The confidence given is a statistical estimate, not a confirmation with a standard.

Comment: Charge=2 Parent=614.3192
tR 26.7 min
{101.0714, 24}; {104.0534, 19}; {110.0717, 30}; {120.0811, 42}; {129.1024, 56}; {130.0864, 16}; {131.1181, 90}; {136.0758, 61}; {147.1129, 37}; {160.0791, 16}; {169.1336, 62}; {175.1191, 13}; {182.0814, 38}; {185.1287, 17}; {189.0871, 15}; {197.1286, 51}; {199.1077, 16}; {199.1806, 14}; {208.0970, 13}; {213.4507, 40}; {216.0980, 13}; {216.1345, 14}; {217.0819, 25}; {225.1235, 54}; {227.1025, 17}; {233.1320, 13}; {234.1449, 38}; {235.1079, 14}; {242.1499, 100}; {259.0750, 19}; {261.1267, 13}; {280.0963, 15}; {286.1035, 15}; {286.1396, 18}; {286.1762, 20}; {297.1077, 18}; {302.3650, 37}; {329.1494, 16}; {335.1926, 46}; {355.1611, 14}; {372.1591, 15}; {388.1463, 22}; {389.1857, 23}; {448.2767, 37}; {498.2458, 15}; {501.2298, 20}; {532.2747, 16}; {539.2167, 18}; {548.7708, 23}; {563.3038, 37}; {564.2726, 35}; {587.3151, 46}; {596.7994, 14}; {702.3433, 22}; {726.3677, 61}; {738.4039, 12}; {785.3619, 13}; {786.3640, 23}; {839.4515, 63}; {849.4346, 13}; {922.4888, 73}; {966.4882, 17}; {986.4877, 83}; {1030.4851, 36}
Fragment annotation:
147.1129 → y1+
234.1449 → y2+
335.1926 → y3+
448.2767 → y4+
563.3038 → y5+
726.3677 → y6+
839.4515 → y7+
986.4877 → y8+
242.1499 → b2+
389.1857 → b3+
129.1024 → y1-H2O+
130.0864 → y1-NH3+
216.1345 → y2-H2O+
922.4888 → y8-CH4SO+
548.7708 → y9-H2O++
225.1235 → b2-NH3+
372.1591 → b3-NH3+
539.2167 → internal-M[Oxidation]LYD
101.0714 → Imm-Q
104.0534 → Imm-M
136.0758 → Imm-Y
Sequence: LQM[Oxidation]LYDITSK, firm
Formula: C54H90N12O18S
Calculated monoisotopic mass: 1226.6217 Da
Organism: Legionella pneumophila
Order not shown by the fragments: L1-Q2

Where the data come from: Source species: Legionella pneumophila. The protease used was trypsin. Peptides were fragmented with HCD and the spectra were recorded on Q Exactive.